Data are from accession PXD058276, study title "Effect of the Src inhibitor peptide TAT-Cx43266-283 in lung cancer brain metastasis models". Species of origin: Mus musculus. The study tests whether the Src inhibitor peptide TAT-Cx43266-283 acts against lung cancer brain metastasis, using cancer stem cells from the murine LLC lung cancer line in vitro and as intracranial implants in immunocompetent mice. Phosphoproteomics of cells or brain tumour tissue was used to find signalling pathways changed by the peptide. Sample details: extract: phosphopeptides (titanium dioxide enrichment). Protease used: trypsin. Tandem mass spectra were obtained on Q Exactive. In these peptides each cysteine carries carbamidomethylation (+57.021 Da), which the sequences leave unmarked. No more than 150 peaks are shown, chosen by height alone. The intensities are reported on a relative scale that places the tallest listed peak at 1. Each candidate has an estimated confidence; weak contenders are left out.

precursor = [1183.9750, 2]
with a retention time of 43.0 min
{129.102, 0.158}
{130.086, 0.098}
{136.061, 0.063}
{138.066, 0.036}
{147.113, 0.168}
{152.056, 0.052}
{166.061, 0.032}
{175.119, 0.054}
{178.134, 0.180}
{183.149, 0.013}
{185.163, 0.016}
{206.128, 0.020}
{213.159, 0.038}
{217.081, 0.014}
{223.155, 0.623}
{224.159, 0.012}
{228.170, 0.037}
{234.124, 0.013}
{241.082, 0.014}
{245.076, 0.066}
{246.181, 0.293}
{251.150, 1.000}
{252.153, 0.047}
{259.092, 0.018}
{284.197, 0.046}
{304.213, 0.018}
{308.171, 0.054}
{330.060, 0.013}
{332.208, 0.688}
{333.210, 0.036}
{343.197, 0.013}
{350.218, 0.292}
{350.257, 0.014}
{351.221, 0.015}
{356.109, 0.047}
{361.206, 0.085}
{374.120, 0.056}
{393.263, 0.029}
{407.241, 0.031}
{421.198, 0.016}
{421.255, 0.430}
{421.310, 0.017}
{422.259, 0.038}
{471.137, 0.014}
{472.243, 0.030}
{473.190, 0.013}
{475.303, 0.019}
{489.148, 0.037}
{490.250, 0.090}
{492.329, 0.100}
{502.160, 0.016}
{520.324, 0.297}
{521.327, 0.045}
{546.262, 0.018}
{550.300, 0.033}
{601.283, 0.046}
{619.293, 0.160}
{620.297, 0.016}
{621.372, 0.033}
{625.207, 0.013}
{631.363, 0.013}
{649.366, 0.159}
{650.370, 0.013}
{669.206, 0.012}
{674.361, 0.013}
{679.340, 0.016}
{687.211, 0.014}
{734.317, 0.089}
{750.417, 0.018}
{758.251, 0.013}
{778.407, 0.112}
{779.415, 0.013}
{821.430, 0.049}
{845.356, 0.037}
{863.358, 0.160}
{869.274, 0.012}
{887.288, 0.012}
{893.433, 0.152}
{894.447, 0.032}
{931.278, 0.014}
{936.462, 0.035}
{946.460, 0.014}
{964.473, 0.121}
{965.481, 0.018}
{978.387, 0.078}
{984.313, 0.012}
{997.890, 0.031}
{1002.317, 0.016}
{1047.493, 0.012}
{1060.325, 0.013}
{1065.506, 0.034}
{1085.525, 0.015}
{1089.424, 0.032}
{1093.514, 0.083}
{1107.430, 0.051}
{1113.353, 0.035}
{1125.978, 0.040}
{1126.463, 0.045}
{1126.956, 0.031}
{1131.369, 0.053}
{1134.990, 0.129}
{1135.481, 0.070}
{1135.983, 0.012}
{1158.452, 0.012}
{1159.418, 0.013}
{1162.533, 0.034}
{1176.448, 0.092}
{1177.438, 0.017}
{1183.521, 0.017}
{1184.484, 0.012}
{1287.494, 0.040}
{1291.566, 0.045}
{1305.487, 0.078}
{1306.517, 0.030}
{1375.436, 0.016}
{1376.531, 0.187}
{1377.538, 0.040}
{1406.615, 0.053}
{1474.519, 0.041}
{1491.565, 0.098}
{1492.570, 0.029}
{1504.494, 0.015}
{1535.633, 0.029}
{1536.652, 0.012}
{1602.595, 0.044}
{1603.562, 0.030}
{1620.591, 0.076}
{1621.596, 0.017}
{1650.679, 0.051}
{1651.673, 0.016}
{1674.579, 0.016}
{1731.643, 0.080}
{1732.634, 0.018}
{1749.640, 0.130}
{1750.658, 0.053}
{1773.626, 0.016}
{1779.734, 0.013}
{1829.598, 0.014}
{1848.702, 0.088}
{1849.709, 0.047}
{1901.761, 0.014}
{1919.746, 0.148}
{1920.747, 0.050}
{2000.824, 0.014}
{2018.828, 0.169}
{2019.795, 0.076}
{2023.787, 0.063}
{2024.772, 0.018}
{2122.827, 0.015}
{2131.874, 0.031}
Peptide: HLVAVEEDAES(ph)EDEDEEDVK
Confidence: secure
Calculated mass: 2365.9323 Da | Intensity explained: 80% | Cleavages seen: 18 of 19 | Protein: Nucleophosmin (Npm1, Q61937)
Fragment matches: 147.113 [y1], 246.181 [y2], 361.206 [y3], 490.250 [y4], 619.293 [y5], 734.317 [y6], 863.358 [y7], 978.387 [y8], 1107.430 [y9], 1474.519 [y12], 251.150 [b2], 350.218 [b3], 421.255 [b4], 520.324 [b5], 649.366 [b6], 778.407 [b7], 893.433 [b8], 964.473 [b9], 1093.514 [b10], 129.102 [y1-H2O], 130.086 [y1-NH3], 228.170 [y2-H2O], 343.197 [y3-H2O], 472.243 [y4-H2O], 601.283 [y5-H2O], 845.356 [y7-H2O], 1089.424 [y9-H2O], 1176.448 [y10-H3PO4], 1305.487 [y11-H3PO4], 1376.531 [y12-H3PO4], 1491.565 [y13-H3PO4], 1620.591 [y14-H3PO4], 1749.640 [y15-H3PO4], 1829.598 [y15-H2O], 1848.702 [y16-H3PO4], 1919.746 [y17-H3PO4], 2018.828 [y18-H3PO4], 332.208 [b3-H2O], 946.460 [b9-H2O], 1162.533 [b11-H3PO4], 1291.566 [b12-H3PO4], 1406.615 [b13-H3PO4], 1650.679 [b15-H3PO4], 2023.787 [b18-H3PO4], 223.155 [a2], 393.263 [a4], 492.329 [a5], 621.372 [a6], 750.417 [a7], 1134.990 [precursor-H3PO4++], 185.163 [int LV-CO], 213.159 [int LV], 217.081 [int ED-CO], 241.082 [int EE-H2O], 245.076 [int ED], 259.092 [int EE], 284.197 [int LVA], 356.109 [int EED-H2O], 374.120 [int EED], 473.190 [int VEED], 489.148 [int EDED], 224.159 [a2 isotope], 252.153 [b2 isotope], 333.210 [b3-H2O isotope], 351.221 [b3 isotope], 422.259 [b4 isotope], 521.327 [b5 isotope], 620.297 [y5 isotope], 650.370 [b6 isotope], 779.415 [b7 isotope], 965.481 [b9 isotope], 1377.538 [y12-H3PO4 isotope], 1492.570 [y13-H3PO4 isotope], 1621.596 [y14-H3PO4 isotope], 1651.673 [b15-H3PO4 isotope], 1750.658 [y15-H3PO4 isotope], 1849.709 [y16-H3PO4 isotope], 1920.747 [y17-H3PO4 isotope]